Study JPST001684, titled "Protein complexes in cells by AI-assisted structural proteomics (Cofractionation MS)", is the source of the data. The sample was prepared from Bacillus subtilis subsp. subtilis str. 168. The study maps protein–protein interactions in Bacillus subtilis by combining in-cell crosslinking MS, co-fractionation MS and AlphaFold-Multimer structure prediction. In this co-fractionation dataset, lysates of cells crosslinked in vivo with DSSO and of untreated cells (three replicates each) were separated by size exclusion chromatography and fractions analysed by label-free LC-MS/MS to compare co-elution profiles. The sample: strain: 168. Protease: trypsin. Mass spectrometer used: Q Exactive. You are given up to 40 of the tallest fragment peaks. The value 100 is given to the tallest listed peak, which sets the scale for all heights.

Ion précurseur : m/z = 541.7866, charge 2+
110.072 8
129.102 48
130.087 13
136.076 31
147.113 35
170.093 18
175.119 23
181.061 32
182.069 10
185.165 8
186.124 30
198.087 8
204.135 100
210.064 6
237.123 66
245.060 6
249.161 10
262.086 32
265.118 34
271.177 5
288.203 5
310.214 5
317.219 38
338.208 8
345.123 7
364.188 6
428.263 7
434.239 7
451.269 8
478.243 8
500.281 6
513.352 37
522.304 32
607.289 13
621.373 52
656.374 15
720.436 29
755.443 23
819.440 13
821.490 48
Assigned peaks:
y1 +R: 175.119
y2 +I: 288.203
y3 +Y: 451.269
y4 +A: 522.304
y5 +V: 621.373
y6 +V: 720.436
y7 +T: 821.490
b2 +NM[Oxidation]: 262.086
y2-NH3: 271.177
y3-NH3: 434.239
b2-CH4SO: 198.087
b2-NH3: 245.060
b3-H2O: 345.123
immonium Y: 136.076
Hits: {"NM[Oxidation]TVVAYIR": 0.99}
Mods: oxidation on M2
Formula: C47H79N13O14S
Precursor mass error: -0.3 ppm
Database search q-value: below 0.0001
Order not shown by the fragments: N1-M2